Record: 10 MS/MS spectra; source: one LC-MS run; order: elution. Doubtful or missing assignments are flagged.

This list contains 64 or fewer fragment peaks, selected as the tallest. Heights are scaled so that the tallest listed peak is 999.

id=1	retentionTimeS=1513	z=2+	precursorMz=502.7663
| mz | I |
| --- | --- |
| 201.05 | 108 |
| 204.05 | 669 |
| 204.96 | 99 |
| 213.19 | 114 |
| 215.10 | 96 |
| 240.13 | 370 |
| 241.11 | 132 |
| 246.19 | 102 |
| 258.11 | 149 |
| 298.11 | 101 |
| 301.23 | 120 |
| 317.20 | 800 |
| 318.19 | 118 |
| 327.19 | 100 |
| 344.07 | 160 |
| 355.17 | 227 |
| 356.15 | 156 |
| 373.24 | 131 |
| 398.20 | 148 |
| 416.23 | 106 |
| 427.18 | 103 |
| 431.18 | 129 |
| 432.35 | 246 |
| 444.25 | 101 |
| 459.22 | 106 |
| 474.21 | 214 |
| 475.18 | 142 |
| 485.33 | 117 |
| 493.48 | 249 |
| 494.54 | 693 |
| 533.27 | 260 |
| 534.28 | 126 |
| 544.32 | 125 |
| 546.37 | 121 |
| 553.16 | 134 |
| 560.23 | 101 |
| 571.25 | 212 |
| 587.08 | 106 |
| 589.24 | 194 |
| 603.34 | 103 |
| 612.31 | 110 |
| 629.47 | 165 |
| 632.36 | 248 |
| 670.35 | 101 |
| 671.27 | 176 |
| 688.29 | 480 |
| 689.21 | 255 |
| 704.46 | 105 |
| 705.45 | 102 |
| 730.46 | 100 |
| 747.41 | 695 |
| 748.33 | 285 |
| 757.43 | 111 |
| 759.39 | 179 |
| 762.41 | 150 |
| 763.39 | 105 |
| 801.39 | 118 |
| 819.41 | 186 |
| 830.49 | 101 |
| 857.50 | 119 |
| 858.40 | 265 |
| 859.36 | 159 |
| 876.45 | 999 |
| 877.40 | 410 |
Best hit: KEDVTDLGK
Probability: 99%
Mods: none
Mass error: -0.5 ppm
Bond coverage: 8 of 8
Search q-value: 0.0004
Stretches of unproven order: none
Assignments: y_2 (204.05), y_3 (317.20), y_4 (432.35), y_5 (533.27), y_6 (632.36), y_7 (747.41), y_8 (876.45), b_2 (258.11), b_3 (373.24), b_6 (688.29), b_7 (801.39), b_8 (858.40), b_2-H2O (240.13), b_3-H2O (355.17), b_6-NH3 (671.27), b_6 iso1 (689.21), y_7 iso1 (748.33), y_8 iso1 (877.40)

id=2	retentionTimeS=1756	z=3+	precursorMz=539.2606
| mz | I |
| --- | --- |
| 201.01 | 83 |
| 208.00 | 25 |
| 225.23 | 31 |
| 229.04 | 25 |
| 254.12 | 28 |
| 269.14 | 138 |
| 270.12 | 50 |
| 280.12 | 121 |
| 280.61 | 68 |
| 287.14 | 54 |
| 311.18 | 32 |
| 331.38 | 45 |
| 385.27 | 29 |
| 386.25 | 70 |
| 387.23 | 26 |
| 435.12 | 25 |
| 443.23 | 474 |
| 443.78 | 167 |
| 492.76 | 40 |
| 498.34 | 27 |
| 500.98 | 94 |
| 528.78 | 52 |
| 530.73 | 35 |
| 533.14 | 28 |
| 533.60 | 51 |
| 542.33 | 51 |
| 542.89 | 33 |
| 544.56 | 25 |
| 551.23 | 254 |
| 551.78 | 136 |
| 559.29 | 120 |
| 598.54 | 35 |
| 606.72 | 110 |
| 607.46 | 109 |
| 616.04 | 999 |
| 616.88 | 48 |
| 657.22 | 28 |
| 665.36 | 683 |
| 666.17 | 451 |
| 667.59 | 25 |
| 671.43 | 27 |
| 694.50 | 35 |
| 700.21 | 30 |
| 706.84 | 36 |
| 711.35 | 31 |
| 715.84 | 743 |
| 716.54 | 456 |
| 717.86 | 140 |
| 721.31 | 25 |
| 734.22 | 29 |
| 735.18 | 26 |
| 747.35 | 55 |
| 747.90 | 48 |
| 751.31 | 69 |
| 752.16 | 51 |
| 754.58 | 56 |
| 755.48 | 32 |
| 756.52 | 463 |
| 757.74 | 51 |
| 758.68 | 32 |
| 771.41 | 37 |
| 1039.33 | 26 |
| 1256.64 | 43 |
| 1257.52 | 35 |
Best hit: NATVETDNPDLRDR
Probability: 99%
Mods: none
Mass error: +0.1 ppm
Bond coverage: 10 of 13
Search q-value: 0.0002
Stretches of unproven order: P9-D10, L11-D13
Assignments: y_4 (559.29), y_4++ (280.12), y_6 (771.41), y_7++ (443.23), y_8++ (500.98), y_9++ (551.23), y_10++ (616.04), y_11++ (665.36), y_12++ (715.84), y_13++ (751.31), b_3 (287.14), b_13++ (721.31), y_10-H2O++ (606.72), b_3-H2O (269.14)

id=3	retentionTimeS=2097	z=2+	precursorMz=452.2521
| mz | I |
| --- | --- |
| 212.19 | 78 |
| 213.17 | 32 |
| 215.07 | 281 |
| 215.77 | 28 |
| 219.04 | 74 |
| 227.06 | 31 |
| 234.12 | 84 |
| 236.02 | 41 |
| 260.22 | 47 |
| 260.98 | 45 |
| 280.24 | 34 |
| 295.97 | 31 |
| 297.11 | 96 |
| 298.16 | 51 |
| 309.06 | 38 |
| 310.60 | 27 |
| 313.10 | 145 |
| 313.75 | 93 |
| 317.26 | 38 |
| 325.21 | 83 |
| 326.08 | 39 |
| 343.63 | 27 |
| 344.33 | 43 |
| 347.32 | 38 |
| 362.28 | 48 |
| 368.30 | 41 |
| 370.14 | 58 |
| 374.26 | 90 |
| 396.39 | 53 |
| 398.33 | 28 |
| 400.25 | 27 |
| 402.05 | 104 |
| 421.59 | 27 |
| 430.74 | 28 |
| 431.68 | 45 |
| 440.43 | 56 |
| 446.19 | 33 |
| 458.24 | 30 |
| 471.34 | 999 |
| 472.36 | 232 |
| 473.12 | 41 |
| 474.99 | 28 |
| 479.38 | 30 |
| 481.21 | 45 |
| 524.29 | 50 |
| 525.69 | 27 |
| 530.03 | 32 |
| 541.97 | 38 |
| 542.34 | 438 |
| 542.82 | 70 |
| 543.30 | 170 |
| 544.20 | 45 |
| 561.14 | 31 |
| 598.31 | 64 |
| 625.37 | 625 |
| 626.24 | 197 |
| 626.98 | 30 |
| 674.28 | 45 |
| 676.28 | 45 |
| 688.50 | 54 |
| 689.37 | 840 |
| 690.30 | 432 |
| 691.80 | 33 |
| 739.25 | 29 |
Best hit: TIM[Oxidation]APGGLK
Probability: 99%
Mods: oxidation on M3
Mass error: +0.1 ppm
Bond coverage: 7 of 8
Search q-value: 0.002
Stretches of unproven order: L8-K9
Assignments: y_2 (260.22), y_3 (317.26), y_4 (374.26), y_5 (471.34), y_6 (542.34), y_7 (689.37), y_8++ (402.05), b_2 (215.07), b_3 (362.28), y_5 iso1 (472.36), y_7 iso1 (690.30)

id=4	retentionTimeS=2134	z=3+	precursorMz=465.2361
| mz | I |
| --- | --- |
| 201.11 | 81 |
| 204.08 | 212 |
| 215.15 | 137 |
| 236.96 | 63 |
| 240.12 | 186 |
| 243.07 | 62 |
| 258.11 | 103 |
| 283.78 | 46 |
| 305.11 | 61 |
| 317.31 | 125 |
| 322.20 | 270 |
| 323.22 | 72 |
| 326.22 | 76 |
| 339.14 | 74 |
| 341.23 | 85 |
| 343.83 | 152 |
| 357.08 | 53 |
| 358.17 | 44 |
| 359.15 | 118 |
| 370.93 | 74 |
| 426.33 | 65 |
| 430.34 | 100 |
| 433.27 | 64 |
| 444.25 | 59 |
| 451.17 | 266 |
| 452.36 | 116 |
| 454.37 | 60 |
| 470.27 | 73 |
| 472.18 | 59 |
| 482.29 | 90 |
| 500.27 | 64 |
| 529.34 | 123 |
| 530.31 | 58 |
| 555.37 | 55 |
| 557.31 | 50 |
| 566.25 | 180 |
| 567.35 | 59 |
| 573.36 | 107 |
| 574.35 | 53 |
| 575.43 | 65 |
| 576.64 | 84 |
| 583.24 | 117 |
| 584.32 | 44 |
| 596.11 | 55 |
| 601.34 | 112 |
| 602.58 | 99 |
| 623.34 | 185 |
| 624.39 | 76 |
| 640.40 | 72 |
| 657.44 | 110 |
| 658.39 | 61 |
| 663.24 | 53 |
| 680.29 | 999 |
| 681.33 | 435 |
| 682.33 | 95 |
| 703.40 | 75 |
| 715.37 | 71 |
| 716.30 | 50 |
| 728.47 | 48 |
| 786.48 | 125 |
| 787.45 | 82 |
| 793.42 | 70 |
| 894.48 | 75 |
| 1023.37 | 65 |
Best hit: LEKETIGGDEFR
Probability: 99%
Mods: none
Mass error: -1.5 ppm
Bond coverage: 8 of 11
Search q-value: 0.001
Stretches of unproven order: L1-E2, K3-E4, F11-R12
Assignments: y_2 (322.20), y_3 (451.17), y_4 (566.25), y_4++ (283.78), y_5 (623.34), y_6 (680.29), y_7 (793.42), y_8 (894.48), y_10++ (576.64), b_2 (243.07), b_4 (500.27), b_5 (601.34), y_3-H2O (433.27), y_6-NH3 (663.24), b_4-H2O (482.29), b_5-H2O (583.24), a_2 (215.15), a_5 (573.36), y_5 iso1 (624.39), y_6 iso1 (681.33)

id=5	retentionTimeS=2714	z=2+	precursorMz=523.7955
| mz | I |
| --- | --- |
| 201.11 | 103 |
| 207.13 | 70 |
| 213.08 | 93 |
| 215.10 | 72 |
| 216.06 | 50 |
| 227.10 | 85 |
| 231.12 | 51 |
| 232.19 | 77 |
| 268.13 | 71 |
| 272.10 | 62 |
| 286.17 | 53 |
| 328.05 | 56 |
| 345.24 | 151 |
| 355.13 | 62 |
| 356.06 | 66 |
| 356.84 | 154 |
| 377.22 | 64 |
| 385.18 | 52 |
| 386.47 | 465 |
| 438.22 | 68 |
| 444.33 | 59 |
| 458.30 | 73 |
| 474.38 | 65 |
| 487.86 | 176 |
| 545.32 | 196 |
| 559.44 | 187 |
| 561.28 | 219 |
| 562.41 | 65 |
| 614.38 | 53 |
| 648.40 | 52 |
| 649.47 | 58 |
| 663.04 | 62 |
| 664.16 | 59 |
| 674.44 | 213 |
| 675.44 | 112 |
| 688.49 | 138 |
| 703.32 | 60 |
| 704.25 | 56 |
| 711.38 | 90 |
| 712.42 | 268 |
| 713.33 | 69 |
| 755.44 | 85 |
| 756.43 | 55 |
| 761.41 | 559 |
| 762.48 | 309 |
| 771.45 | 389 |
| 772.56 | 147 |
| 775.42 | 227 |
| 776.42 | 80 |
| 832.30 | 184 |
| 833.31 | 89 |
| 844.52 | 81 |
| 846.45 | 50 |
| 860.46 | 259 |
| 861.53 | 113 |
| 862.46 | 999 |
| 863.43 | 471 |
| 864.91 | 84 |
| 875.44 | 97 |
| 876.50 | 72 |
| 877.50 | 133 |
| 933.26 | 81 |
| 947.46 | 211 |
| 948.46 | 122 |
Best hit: AISSETLLGR
Probability: 99%
Mods: none
Mass error: -0.3 ppm
Bond coverage: 7 of 9
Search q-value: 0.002
Stretches of unproven order: A1-I2, G9-R10
Assignments: y_2 (232.19), y_3 (345.24), y_4 (458.30), y_5 (559.44), y_6 (688.49), y_7 (775.42), y_8 (862.46), b_3 (272.10), y_2-NH3 (215.10), a_6 (561.28), a_9 or y_8-H2O (844.52), y_7 iso1 (776.42), y_8 iso1 (863.43)

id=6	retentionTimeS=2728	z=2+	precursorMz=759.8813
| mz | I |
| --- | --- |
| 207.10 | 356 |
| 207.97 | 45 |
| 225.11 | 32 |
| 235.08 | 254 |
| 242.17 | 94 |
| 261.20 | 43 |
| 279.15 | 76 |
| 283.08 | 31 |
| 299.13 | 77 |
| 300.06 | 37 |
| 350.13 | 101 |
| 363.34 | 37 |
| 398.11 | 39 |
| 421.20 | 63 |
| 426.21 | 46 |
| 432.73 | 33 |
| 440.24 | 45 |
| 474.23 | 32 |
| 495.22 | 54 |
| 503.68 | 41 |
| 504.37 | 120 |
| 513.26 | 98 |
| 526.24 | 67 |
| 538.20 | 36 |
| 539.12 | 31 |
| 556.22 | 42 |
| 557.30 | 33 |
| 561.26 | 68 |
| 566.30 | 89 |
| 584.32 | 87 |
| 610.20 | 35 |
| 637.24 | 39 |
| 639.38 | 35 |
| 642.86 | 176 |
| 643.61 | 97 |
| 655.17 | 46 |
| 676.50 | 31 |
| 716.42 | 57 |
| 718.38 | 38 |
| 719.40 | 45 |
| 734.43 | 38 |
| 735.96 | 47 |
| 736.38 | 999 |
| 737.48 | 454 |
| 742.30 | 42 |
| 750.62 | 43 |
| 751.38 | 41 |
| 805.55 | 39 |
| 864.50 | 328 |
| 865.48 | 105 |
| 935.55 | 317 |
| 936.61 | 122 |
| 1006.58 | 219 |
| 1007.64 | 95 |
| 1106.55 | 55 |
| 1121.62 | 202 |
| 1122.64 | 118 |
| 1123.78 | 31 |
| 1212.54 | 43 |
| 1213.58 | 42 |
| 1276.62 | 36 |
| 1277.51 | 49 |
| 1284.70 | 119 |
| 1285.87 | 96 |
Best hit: SFYDAAKPIYTSR
Probability: 99%
Mods: none
Mass error: -2.2 ppm
Bond coverage: 10 of 12
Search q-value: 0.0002
Stretches of unproven order: T11-R13
Assignments: y_3 (363.34), y_4 (526.24), y_5 (639.38), y_6 (736.38), y_7 (864.50), y_7++ (432.73), y_8 (935.55), y_9 (1006.58), y_10 (1121.62), y_11 (1284.70), y_11++ (642.86), y_12++ (716.42), b_2 (235.08), b_3 (398.11), b_4 (513.26), b_5 (584.32), b_6 (655.17), y_6-H2O (718.38), y_6-NH3 (719.40), b_4-H2O (495.22), b_5-H2O (566.30), b_6-H2O (637.24), a_2 (207.10), a_5 (556.22), y_6 iso1 (737.48), y_7 iso1 (865.48), y_8 iso1 (936.61), y_9 iso1 (1007.64), y_10 iso1 (1122.64), y_11 iso1 (1285.87)

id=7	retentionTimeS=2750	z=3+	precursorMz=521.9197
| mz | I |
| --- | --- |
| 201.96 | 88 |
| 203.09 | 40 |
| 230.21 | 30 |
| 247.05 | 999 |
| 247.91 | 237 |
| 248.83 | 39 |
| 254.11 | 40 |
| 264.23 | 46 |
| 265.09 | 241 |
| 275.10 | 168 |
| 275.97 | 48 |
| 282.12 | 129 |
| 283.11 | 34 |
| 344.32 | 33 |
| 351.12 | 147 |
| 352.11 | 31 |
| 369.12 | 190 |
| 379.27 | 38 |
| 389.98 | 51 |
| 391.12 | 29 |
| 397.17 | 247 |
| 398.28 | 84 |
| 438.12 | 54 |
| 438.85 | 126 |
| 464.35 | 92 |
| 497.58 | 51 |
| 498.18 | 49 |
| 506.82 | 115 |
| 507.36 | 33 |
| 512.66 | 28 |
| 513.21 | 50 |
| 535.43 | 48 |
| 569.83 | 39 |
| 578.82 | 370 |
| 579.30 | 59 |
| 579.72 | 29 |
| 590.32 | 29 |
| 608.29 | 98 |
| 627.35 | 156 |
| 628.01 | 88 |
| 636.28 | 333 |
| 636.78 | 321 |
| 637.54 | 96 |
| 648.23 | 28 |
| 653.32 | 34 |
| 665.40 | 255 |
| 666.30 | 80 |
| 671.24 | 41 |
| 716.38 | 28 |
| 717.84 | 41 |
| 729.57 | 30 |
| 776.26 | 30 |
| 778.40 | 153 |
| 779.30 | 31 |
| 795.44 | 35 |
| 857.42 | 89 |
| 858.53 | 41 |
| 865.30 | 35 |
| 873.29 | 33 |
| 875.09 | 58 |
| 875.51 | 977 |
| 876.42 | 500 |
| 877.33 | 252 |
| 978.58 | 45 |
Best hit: EYDSGHPLGSGIGFK
Probability: 99%
Mods: none
Mass error: +0.5 ppm
Bond coverage: 11 of 14
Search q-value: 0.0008
Stretches of unproven order: S10-G11, G13-K15
Assignments: y_3 (351.12), y_4 (464.35), y_6 (608.29), y_7 (665.40), y_8 (778.40), y_9 (875.51), y_10++ (506.82), y_11++ (535.43), y_12++ (578.82), y_13++ (636.78), y_14++ (717.84), y_6-H2O (590.32), b_2-H2O (275.10), b_6-H2O (671.24), a_2 (265.09), y_3 iso1 (352.11), y_7 iso1 (666.30), y_8 iso1 (779.30), y_9 iso1 (876.42)

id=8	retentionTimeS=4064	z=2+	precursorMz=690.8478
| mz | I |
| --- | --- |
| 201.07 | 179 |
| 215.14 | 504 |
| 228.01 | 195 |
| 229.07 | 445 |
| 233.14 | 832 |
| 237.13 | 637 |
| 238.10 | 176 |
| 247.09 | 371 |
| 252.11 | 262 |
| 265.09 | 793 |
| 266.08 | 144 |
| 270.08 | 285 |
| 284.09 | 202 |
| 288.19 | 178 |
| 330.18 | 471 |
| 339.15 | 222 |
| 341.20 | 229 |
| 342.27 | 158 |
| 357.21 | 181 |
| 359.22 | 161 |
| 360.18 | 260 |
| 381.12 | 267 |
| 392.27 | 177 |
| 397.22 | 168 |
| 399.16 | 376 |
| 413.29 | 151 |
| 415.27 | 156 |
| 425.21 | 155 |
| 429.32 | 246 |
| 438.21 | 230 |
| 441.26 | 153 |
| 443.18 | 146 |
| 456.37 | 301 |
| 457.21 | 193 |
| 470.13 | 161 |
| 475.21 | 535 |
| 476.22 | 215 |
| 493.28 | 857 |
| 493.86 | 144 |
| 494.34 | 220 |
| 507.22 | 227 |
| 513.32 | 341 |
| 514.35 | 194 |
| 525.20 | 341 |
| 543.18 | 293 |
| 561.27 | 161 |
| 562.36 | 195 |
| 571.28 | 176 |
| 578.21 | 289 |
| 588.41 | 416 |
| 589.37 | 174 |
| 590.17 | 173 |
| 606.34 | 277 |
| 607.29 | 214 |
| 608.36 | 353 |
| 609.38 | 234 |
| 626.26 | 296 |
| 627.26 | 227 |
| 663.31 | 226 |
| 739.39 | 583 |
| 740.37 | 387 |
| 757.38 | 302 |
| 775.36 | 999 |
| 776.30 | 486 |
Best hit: YTIDLPATEGSTL
Probability: 40%
Assignments: y_2 (233.14), y_6 (607.29), y_8 (775.36), b_2 (265.09), b_4 (493.28), b_5 (606.34), y_4-H2O (359.22), b_2-H2O (247.09), b_3-H2O (360.18), b_4-H2O (475.21), a_2 (237.13), b_4-H2O iso1 (476.22), y_8 iso1 (776.30)

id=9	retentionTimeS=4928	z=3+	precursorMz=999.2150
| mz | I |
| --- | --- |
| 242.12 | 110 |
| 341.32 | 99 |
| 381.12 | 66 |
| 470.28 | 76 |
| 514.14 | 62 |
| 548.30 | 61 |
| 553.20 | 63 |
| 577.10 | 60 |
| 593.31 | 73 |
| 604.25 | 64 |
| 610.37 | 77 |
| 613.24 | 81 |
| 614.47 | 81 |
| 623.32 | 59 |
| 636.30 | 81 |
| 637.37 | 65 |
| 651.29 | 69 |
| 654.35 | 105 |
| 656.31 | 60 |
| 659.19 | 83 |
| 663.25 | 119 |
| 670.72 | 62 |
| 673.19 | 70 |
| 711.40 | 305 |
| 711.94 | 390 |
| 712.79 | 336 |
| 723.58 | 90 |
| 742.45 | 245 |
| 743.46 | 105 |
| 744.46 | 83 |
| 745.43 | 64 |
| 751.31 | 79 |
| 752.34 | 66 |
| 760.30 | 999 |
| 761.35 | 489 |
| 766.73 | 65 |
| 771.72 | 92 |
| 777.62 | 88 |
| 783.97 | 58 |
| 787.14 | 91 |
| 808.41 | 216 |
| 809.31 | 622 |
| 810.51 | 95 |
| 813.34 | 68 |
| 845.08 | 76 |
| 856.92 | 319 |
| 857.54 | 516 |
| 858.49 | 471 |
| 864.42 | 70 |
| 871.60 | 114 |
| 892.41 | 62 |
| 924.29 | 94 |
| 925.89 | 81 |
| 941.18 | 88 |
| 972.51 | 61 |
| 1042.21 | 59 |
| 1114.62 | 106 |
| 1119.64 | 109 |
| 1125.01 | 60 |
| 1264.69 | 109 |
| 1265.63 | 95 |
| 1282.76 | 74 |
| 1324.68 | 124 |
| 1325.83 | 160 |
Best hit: GALVNSSPSPVTATPPPPPLGSVEPLPLFR as its M+1 isotope
Probability: 90%
Mods: none
Bond coverage: 12 of 29
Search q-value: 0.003
Stretches of unproven order: G1-L3, N5-S9, P10-T14, G21-V23, P25-R30
Assignments: y_6 (742.45), y_7 (871.60), y_10 (1114.62), y_11++ (614.47), y_12 (1324.68), y_12++ (663.25), y_13++ (711.40), y_14++ (760.30), y_15++ (808.41), y_16++ (856.92), b_3 (242.12), b_4 (341.32), b_9 (813.34), b_14 (1282.76), b_20++ (941.18), b_10-H2O (892.41), b_14-H2O (1264.69), y_6 iso1 (743.46), b_14-H2O iso1 (1265.63)

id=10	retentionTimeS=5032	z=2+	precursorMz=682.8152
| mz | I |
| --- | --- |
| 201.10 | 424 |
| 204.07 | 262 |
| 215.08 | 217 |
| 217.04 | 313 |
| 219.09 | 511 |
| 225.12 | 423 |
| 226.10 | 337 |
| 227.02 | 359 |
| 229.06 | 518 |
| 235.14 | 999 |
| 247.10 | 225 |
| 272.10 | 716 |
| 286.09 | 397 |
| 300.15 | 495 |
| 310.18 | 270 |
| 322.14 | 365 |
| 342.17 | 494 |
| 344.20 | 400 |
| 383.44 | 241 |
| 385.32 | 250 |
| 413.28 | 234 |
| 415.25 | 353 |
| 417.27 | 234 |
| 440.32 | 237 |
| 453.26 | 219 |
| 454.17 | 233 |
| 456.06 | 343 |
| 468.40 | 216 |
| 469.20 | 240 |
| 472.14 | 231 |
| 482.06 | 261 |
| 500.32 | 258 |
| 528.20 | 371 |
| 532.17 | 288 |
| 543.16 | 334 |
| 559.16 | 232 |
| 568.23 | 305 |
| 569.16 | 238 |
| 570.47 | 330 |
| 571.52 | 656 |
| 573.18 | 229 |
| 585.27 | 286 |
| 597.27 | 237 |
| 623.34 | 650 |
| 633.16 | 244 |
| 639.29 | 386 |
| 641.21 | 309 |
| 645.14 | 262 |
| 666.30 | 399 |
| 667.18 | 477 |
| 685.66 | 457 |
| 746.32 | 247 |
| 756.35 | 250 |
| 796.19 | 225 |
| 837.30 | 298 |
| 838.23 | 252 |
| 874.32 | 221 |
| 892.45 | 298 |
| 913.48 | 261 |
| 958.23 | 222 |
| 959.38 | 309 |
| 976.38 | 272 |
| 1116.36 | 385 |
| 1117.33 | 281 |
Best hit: GVDLDALLDMSTD
Probability: 99%
Mods: none
Mass error: -1.4 ppm
Bond coverage: 7 of 12
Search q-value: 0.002
Stretches of unproven order: G1-D3, A6-L8, T12-D13
Assignments: y_2 (235.14), y_3 (322.14), y_4 (453.26), y_5 (568.23), b_3 (272.10), b_4 (385.32), b_5 (500.32), a_5 (472.14)

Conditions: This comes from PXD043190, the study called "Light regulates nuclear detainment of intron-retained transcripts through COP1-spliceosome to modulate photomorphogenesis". Source species: Arabidopsis thaliana. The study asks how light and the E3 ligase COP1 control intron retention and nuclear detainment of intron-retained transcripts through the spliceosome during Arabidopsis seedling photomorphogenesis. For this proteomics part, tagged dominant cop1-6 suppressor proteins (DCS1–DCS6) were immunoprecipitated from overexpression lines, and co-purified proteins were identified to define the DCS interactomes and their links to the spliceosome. Sample details: genotype: DCS6 overexpression (YFP tag); treatment: immunoprecipitation bait DCS6 (YFP tag). Protease for the digest: trypsin. MS2 spectra: HCD, acquired on Orbitrap Fusion. The fragment scans are low resolution (about ±0.5 m/z).